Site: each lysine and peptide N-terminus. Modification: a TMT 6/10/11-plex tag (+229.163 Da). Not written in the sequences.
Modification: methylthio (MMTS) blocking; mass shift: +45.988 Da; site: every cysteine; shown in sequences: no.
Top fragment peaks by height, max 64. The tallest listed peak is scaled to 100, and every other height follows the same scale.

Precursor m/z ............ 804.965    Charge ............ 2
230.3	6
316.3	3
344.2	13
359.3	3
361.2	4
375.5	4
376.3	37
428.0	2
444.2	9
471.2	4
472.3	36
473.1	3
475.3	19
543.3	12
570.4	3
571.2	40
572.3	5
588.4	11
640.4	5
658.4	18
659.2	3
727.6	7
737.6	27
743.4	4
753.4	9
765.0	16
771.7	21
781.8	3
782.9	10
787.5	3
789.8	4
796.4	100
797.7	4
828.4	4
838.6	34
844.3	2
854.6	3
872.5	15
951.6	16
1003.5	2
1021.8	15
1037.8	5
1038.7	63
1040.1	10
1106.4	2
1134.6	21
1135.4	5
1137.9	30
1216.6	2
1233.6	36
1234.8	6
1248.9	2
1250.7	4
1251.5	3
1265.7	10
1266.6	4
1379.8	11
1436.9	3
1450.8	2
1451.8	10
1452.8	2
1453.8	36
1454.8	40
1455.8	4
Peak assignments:
mz,ion
376.3,y1+
475.3,y2+
588.4,y3+
737.6,y4+
838.6,y5+
951.6,y6+
1038.7,y7+
1137.9,y8+
1265.7,y9+
344.2,b1+
472.3,b2+
571.2,b3+
658.4,b4+
872.5,b6+
1134.6,b8+
1233.6,b9+
359.3,y1-NH3+
570.4,y3-H2O+
640.4,b4-H2O+
753.4,b5-H2O+
854.6,b6-H2O+
1003.5,b7-H2O+
1216.6,b9-NH3+
316.3,a1+
444.2,a2+
543.3,a3+
743.4,a5+
796.4,precursor-H2O++
473.1,b2+ M+1
572.3,b3+ M+1
659.2,b4+ M+1
1135.4,b8+ M+1
1234.8,b9+ M+1
1266.6,y9+ M+1
What it could be:
1. NQVSLTCLVK [99%]
Theoretical neutral mass: 1607.9145 Da
Bonds covered: 9 of 9
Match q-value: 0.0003
Measured neutral mass: 1607.915 Da
Stretches of unproven order: none

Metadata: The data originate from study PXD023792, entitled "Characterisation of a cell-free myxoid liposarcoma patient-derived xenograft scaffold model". The sample was sourced from Homo sapiens. Conditions of this sample: material: decellularised tumour scaffold; clinical group: myxoid liposarcoma. Peptides were produced with trypsin as the protease. MS2 spectra: CID, acquired on Orbitrap Fusion. Low-resolution MS/MS; allow 0.5 m/z on fragment masses.